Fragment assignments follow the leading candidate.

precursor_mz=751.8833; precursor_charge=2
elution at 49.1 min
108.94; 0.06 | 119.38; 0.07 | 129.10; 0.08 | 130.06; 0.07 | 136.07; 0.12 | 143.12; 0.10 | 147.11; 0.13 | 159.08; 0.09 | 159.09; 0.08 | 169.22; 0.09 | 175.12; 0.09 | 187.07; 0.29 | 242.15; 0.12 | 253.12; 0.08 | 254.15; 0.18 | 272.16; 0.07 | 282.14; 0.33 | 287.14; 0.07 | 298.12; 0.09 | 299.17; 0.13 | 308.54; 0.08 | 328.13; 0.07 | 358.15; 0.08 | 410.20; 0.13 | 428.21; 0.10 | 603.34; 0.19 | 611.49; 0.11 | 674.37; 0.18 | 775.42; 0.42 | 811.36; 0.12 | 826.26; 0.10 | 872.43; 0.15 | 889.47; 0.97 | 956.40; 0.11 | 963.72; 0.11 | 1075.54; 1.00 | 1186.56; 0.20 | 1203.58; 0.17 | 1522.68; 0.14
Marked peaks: {"129.10": "y1-H2O", "147.11": "y1", "159.08": "a2", "159.09": "imm(W)", "187.07": "b2", "242.15": "IQ internal", "272.16": "a3", "282.14": "b3-H2O", "299.17": "GIQ internal", "410.20": "b4-H2O", "428.21": "b4", "603.34": "y5", "674.37": "y6", "775.42": "y7", "811.36": "b7-H2O", "872.43": "y8-NH3", "889.47": "y8", "1075.54": "y9", "1186.56": "y10-NH3"}
Best hit: EGIQWNTATNQLK (prob. 99%)
Theoretical neutral mass: 1501.7525 Da
Explained intensity: 71%
From protein: Uncharacterized protein (GSPATT00012184001, A0D0R5)
Location: 140-152
Protein's organism: Paramecium tetraurelia
Order not shown by the fragments: E1-G2, I3-Q4, T9-L12

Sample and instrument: The sample originates from Paramecium tetraurelia. Digestion was done with trypsin. The spectra were recorded on timsTOF Pro 2.